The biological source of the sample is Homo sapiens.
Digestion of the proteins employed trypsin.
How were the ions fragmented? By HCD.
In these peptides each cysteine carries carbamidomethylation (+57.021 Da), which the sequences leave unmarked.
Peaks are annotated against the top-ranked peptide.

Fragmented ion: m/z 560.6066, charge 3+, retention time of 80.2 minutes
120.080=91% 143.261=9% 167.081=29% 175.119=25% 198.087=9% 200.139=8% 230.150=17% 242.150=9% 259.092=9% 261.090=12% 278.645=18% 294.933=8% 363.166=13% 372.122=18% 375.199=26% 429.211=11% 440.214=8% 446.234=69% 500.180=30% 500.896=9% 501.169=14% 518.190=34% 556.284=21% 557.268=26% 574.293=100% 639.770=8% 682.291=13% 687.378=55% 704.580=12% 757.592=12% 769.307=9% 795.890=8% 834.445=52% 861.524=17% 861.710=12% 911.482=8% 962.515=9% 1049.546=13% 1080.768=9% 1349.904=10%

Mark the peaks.
y1 at 175.119 | y3 at 375.199 | y4 at 446.234 | y5 at 574.293 | y6 at 687.378 | y7 at 834.445 | b2 at 261.090 | b4 at 518.190 | y4-NH3 at 429.211 | y5-H2O at 556.284 | y5-NH3 at 557.268 | y5-H2O++ at 278.645 | b3-H2O at 372.122 | b4-H2O at 500.180 | b4-NH3 at 501.169 | int. QI at 242.150 | int. SQF at 363.166 | Imm-F at 120.080

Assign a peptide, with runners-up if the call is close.
Q(+0.98)MEQISQFLQAAER (0.90); or QMEQ(+0.98)ISQFLQAAER (0.05)
The site of the modification is ambiguous.

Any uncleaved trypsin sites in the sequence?
None were missed.

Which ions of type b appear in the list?
b2 and b4.

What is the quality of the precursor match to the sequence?
Expected m/z 560.6068; deviation -0.3 ppm.

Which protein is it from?
Transgelin-2 (TAGLN2, P37802), residues 89 to 102.